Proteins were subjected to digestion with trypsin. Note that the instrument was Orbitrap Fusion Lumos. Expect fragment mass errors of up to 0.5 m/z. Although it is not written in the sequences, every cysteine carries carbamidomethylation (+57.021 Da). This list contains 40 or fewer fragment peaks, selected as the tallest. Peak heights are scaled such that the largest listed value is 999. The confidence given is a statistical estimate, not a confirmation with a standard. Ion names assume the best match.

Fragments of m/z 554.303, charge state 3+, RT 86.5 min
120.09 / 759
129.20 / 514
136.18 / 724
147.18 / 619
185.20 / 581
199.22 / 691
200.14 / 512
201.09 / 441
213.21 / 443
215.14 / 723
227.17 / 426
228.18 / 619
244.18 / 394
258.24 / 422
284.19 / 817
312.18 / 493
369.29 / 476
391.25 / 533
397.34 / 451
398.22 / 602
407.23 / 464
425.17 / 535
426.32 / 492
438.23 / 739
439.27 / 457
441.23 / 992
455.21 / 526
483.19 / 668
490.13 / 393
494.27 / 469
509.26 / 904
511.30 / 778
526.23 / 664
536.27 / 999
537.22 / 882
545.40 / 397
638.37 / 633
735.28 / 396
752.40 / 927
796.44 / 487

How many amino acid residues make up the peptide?
The peptide is 15 residues long.

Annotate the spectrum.
136.18  immonium Y
147.18  y1+
284.19  b3+
397.34  b4+
438.23  y3+
455.21  b9++
509.26  y4+
511.30  b5+
638.37  y5+
752.40  y6+
796.44  b8+

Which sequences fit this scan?
1) LGLINIGDLNEAYQK (confidence 0.99)